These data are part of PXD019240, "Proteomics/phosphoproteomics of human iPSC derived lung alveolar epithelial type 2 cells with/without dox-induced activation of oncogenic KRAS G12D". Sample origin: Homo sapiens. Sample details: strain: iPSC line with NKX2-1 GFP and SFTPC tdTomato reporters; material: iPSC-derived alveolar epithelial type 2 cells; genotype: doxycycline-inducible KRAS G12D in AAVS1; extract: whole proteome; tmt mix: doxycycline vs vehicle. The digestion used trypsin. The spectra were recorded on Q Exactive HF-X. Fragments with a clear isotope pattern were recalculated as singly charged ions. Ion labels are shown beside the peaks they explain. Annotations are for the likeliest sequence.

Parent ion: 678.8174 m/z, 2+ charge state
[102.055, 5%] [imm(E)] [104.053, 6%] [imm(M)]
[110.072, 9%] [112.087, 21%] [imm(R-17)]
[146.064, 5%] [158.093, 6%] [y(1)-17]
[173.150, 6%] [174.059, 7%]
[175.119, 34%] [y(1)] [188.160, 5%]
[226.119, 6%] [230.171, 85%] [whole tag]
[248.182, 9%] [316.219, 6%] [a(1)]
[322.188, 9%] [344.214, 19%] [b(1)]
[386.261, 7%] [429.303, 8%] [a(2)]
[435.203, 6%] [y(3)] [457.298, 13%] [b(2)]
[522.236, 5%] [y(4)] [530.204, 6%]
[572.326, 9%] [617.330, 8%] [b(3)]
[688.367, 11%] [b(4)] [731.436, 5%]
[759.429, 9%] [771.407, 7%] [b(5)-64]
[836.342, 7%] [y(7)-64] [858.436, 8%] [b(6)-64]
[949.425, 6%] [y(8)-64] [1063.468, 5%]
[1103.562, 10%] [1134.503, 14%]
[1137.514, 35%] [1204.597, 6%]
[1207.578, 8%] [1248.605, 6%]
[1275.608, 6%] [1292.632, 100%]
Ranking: {"(+229.16)-NIC(+57.02)AM(+15.99)SMER": 0.99}
Modified residues: a TMT 6/10/11-plex tag on the N-terminus, carbamidomethylation on C3 and oxidation on M5
Chemical formula: C50[13C]4H94N15[15N]O18S3
Calculated mass: 1355.6199 Da
Share of listed intensity explained: 48%
Bonds covered: 7 of 8
Residues the ladder does not order: M7-E8